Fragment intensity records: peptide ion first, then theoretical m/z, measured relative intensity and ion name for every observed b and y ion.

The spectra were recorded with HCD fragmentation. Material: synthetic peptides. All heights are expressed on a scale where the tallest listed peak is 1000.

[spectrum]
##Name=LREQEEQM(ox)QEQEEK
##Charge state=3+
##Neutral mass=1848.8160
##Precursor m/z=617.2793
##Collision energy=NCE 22
{147.113, 312} [y1]
{270.192, 188} [b2]
{276.155, 375} [y2]
{328.672, 125} [b5^2+]
{393.193, 500} [b6^2+]
{395.682, 125} [y6^2+]
{405.198, 312} [y3]
{457.222, 938} [b7^2+]
{469.200, 625} [y7^2+]
{527.294, 250} [b4]
{530.740, 938} [b8^2+]
{533.229, 875} [y8^2+]
{594.769, 375} [b9^2+]
{597.751, 188} [y9^2+]
{656.336, 438} [b5]
{659.291, 562} [b10^2+]
{662.299, 625} [y5]
{723.320, 250} [b11^2+]
{785.379, 812} [b6]
{787.841, 375} [b12^2+]
{790.358, 1000} [y6]
{852.362, 438} [b13^2+]
{913.437, 438} [b7]
{937.393, 812} [y7]
{1060.473, 125} [b8]
{1065.452, 188} [y8]

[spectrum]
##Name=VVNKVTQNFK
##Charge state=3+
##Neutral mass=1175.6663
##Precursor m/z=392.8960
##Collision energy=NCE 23
{147.113, 60} [y1]
{199.144, 120} [b2]
{294.181, 20} [y2]
{408.224, 40} [y3]
{432.751, 170} [y7^2+]
{441.282, 50} [b4]
{489.772, 1000} [y8^2+]
{536.283, 40} [y4]
{539.306, 950} [y9^2+]
{637.330, 300} [y5]
{736.399, 330} [y6]
{864.494, 70} [y7]

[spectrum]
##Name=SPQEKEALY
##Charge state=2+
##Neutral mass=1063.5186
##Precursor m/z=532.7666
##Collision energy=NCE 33
{182.081, 1000} [y1]
{185.092, 240} [b2]
{295.165, 140} [y2]
{313.151, 60} [b3]
{350.169, 20} [b6^2+]
{376.695, 40} [y6^2+]
{385.688, 90} [b7^2+]
{440.724, 20} [y7^2+]
{442.193, 130} [b4]
{489.251, 340} [y8^2+]
{570.288, 80} [b5]
{623.340, 100} [y5]
{699.331, 190} [b6]
{752.383, 200} [y6]
{770.368, 510} [b7]
{880.441, 130} [y7]
{883.452, 270} [b8]

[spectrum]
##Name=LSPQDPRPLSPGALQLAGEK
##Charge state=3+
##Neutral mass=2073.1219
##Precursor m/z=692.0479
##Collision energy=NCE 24
{201.123, 185} [b2]
{492.280, 148} [y10^2+]
{541.262, 37} [b5]
{767.441, 1000} [y15^2+]
{824.954, 111} [y16^2+]
{888.984, 74} [y17^2+]
{937.510, 593} [y18^2+]
{981.026, 74} [y19^2+]
{983.552, 37} [y10]

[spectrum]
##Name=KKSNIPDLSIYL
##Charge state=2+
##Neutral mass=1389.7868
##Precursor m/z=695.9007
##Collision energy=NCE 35
{132.102, 90} [y1]
{257.197, 90} [b2]
{295.165, 1000} [y2]
{344.229, 30} [b3]
{392.222, 30} [b7^2+]
{448.764, 30} [b8^2+]
{458.272, 30} [b4]
{492.280, 149} [b9^2+]
{548.822, 90} [b10^2+]
{571.356, 552} [b5]
{630.353, 30} [b11^2+]
{668.409, 30} [b6]
{783.436, 104} [b7]
{820.445, 30} [y7]
{896.520, 104} [b8]
{983.552, 418} [b9]
{1096.636, 403} [b10]
{1259.699, 30} [b11]

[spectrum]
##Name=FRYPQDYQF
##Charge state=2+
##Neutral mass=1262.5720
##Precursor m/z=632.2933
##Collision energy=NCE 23
{166.086, 260} [y1]
{294.145, 250} [y2]
{304.177, 180} [b2]
{404.193, 140} [b6^2+]
{457.208, 50} [y3]
{467.240, 170} [b3]
{485.725, 390} [b7^2+]
{549.754, 1000} [b8^2+]
{564.293, 30} [b4]
{572.235, 30} [y4]
{692.352, 300} [b5]
{797.346, 100} [y6]
{807.378, 530} [b6]
{960.410, 140} [y7]
{970.442, 810} [b7]
{1098.500, 410} [b8]
{1116.511, 20} [y8]

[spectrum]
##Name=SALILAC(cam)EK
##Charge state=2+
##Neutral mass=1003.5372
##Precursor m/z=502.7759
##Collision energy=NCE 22
{147.113, 10} [y1]
{159.076, 190} [b2]
{272.160, 570} [b3]
{276.155, 10} [y2]
{385.245, 290} [b4]
{423.741, 260} [y7^2+]
{436.186, 80} [y3]
{459.260, 10} [y8^2+]
{498.329, 100} [b5]
{507.223, 410} [y4]
{569.366, 20} [b6]
{620.307, 1000} [y5]
{733.391, 580} [y6]
{846.475, 270} [y7]

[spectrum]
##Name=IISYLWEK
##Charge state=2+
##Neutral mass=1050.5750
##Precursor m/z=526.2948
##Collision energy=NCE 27
{147.113, 20} [y1]
{227.175, 270} [b2]
{276.155, 40} [y2]
{314.207, 30} [b3]
{462.235, 90} [y3]
{575.319, 60} [y4]
{738.382, 60} [y5]
{825.414, 1000} [y6]
{938.498, 120} [y7]

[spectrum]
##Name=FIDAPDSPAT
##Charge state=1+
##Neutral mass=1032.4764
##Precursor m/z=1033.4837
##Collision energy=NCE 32
{191.103, 40} [y2]
{261.160, 180} [b2]
{288.155, 1000} [y3]
{375.187, 390} [y4]
{376.187, 790} [b3]
{447.224, 130} [b4]
{490.214, 30} [y5]
{544.277, 30} [b5]
{587.267, 770} [y6]
{658.304, 130} [y7]
{659.304, 20} [b6]
{746.336, 60} [b7]
{843.388, 10} [b8]
{914.425, 20} [b9]

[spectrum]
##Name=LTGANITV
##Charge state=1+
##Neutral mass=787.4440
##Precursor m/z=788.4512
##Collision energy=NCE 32
{215.139, 250} [b2]
{219.134, 120} [y2]
{272.160, 100} [b3]
{343.198, 170} [b4]
{446.261, 30} [y4]
{457.241, 1000} [b5]
{570.325, 470} [b6]
{671.372, 120} [b7]

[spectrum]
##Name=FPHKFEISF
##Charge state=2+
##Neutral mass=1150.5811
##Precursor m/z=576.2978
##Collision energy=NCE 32
{166.086, 1000} [y1]
{245.128, 190} [b2]
{253.118, 450} [y2]
{382.187, 80} [b3]
{450.242, 40} [b7^2+]
{454.237, 140} [y7^2+]
{493.758, 60} [b8^2+]
{502.764, 210} [y8^2+]
{510.282, 40} [b4]
{770.408, 70} [y6]
{786.393, 130} [b6]
{899.477, 70} [b7]
{907.467, 120} [y7]
{986.509, 90} [b8]
{1004.520, 80} [y8]

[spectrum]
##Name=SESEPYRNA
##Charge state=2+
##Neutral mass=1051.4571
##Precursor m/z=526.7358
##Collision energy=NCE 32
{217.082, 460} [b2]
{304.114, 100} [b3]
{310.661, 140} [y5^2+]
{360.199, 40} [y3]
{433.157, 10} [b4]
{523.262, 40} [y4]
{620.315, 1000} [y5]
{749.358, 120} [y6]
{836.390, 670} [y7]
{849.374, 20} [b7]